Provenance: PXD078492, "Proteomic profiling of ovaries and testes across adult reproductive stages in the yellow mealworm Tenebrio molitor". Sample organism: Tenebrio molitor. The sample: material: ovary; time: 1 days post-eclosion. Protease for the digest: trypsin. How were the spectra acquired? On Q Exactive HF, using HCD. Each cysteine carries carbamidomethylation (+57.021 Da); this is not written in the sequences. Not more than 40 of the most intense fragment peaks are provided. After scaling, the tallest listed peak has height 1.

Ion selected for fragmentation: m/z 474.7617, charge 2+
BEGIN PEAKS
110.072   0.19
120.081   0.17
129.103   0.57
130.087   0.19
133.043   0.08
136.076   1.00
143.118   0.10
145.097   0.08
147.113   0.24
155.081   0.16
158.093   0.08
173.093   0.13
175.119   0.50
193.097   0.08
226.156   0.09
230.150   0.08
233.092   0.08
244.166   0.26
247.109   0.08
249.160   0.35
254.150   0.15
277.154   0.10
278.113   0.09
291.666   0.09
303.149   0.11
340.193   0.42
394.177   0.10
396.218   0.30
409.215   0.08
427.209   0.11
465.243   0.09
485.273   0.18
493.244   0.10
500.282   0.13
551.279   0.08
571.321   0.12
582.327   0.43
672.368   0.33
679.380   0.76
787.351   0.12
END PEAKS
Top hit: IYTAGAQPK
Certainty: almost certain, 99%
Modifications: none
Elemental formula: C43H69N11O13
Theoretical neutral mass: 947.5076 Da
Intensity explained: 41%
Bond coverage: 5 of 8
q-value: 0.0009
Protein: Fatty acid synthase (GEV33_008741, A0A8J6HG64)
Residues: 1031-1039
Identified fragments:
y1-H2O 129.103
y1-NH3 130.087
imm(Y) 136.076
y1 147.113
y2-H2O 226.156
y2 244.166
a2 249.160
b2 277.154
y8-H2O 2+ 409.215
y5 500.282
y6 571.321
y7 672.368